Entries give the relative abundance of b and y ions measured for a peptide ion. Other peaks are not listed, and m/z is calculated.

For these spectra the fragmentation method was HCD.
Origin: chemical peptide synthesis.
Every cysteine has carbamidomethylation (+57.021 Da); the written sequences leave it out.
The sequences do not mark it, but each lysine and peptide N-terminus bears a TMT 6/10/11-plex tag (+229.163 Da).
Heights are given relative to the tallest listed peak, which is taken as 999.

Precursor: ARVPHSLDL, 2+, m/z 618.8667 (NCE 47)
132.102	172	y_1
247.129	276	y_2
301.207	413	b_1
327.218	276	b_4^2
395.748	999	b_5^2
439.264	448	b_6^2
457.308	689	b_2
495.806	138	b_7^2
553.319	310	b_8^2
556.377	103	b_3
584.304	172	y_5
653.430	172	b_4
681.357	207	y_6
790.489	103	b_5

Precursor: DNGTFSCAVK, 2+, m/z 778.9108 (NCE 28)
345.197	509	b_1
376.276	999	y_1
459.240	220	b_2
475.344	240	y_2
516.262	70	b_3
546.381	160	y_3
617.309	250	b_4
706.412	170	y_4
764.378	270	b_5
793.444	430	y_5
851.410	140	b_6
940.512	200	y_6
1011.440	120	b_7
1041.560	100	y_7
1082.477	260	b_8
1098.582	170	y_8
1181.546	430	b_9
1212.624	310	y_9

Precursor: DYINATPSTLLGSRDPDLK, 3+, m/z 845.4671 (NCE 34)
345.197	959	b_1
351.223	20	y_4^2
376.276	430	y_1
489.360	999	y_2
508.260	639	b_2
558.814	30	y_8^2
604.387	40	y_3
615.356	50	y_9^2
621.345	370	b_3
671.898	30	y_10^2
701.440	899	y_4
735.387	350	b_4
806.425	330	b_5
814.464	290	y_13^2
816.466	90	y_5
859.967	50	b_14^2
864.988	110	y_14^2
900.507	140	y_15^2
907.472	470	b_6
917.481	400	b_15^2
957.528	180	y_16^2
1014.070	90	y_17^2
1023.521	320	b_17^2
1091.557	30	b_8
1095.602	90	y_18^2
1116.621	60	y_8
1192.605	30	b_9
1229.705	30	y_9
1342.789	20	y_10
1627.922	100	y_13